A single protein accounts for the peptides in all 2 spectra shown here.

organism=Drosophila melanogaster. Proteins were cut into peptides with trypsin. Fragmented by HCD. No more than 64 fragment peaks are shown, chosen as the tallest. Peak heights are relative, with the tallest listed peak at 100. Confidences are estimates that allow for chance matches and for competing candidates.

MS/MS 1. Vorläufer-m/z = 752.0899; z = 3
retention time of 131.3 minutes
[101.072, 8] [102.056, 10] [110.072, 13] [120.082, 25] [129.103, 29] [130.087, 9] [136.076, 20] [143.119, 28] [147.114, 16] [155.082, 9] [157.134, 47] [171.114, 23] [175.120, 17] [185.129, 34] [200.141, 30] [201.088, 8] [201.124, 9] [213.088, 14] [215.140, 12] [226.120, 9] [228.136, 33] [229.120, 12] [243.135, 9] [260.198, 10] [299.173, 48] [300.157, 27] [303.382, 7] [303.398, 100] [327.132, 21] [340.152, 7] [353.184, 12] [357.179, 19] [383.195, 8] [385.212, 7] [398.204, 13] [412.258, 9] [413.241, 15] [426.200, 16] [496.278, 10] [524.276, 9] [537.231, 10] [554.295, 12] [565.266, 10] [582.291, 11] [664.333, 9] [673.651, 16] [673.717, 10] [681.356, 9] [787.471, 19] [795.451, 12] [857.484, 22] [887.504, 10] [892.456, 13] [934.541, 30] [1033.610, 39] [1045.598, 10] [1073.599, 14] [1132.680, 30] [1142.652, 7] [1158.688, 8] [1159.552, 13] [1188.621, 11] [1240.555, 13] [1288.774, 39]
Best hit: ALNLEPDNVGVVVFGNDKLIK
Reliability: very strong
Identified fragments: y1 147.114, y2 260.198, y7 787.471, y8 934.541, y9 1033.610, y10 1132.680, y12 1288.774, y16++ 857.484, b2 185.129, b3 299.173, b4 412.258, y1-H2O 129.103, y1-NH3 130.087, b5-NH3 524.276, a2 157.134, internal-PDN 327.132, internal-NLE 357.179, internal-PDNV 426.200, internal-PDNVGV 582.291, imm(E) 102.056, imm(F) 120.082

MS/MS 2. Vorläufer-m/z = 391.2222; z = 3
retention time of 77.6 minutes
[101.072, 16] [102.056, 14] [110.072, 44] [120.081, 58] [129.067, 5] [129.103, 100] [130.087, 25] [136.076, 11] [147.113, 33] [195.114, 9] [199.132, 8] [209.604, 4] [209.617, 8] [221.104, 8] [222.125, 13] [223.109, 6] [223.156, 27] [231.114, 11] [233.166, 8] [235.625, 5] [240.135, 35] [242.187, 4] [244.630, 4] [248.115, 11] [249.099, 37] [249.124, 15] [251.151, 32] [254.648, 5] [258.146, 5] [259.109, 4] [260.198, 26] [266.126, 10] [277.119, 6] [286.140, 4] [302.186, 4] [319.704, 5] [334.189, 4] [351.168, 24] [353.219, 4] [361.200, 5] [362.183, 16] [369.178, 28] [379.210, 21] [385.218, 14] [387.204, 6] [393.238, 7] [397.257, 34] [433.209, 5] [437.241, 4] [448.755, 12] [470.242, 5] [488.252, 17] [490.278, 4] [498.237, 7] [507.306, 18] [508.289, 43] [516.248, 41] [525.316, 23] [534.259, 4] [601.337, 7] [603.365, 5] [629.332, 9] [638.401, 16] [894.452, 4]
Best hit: EKEFLQHIK
Reliability: very strong
Identified fragments: y1 147.113, y2 260.198, y3 397.257, y3++ 199.132, y4 525.316, y5 638.401, y5++ 319.704, y6++ 393.238, b2 258.146, b4 534.259, y1-H2O 129.103, y1-NH3 130.087, y2-H2O 242.187, y4-H2O 507.306, y4-NH3 508.289, y4-NH3++ 254.648, y7-H2O++ 448.755, b2-H2O 240.135, b3-H2O 369.178, b4-H2O 516.248, b5-H2O 629.332, b7-H2O 894.452, a1 102.056, p-H2O+++ 385.218, internal-HI-CO 223.156, internal-EF-CO 249.124, internal-HI 251.151, internal-EF-H2O 259.109, internal-QH 266.126, internal-EF 277.119, internal-LQH 379.210, imm(Q) 101.072, imm(H) 110.072, imm(F) 120.081

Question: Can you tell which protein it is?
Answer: ATP synthase subunit alpha, mitochondrial (blw, P35381).

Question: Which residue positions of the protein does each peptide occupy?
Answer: ALNLEPDNVGVVVFGNDKLIK (105-125), EKEFLQHIK (507-515).

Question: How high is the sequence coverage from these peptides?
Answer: Covered: 30 of 552 residues = 5%.